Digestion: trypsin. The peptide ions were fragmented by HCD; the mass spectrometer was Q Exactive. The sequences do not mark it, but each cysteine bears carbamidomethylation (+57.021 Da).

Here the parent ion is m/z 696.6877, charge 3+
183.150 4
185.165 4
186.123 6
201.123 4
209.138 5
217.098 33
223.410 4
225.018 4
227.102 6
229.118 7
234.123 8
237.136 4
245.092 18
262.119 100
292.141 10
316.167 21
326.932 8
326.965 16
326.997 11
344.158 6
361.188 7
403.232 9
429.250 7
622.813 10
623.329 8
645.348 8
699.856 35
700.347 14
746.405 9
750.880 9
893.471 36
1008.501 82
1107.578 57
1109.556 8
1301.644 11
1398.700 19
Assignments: [(262.119, "b2"), (1008.501, "y8"), (1107.578, "y9"), (893.471, "y7"), (699.856, "y12²⁺"), (1398.700, "y12"), (245.092, "b2-NH3"), (1301.644, "y11"), (622.813, "y10²⁺"), (292.141, "internal PGH"), (403.232, "y3"), (746.405, "y6"), (234.123, "a2"), (645.348, "y5"), (361.188, "b3"), (229.118, "internal ID"), (344.158, "b3-NH3"), (209.138, "internal HV-CO"), (237.136, "internal HV"), (201.123, "internal ID-CO")]
Top hit: FNVIDTPGHVDFTIEVER (high, 99%)
Formula: C94H142N24O30; Monoisotopic mass: 2087.0324 Da; Error: +4.3 ppm; Backbone bonds with an ion: 11 of 17; Neutral mass: 2087.041 Da; Order not shown by the fragments: F1-N2, I4-T6, I14-E15, V16-R18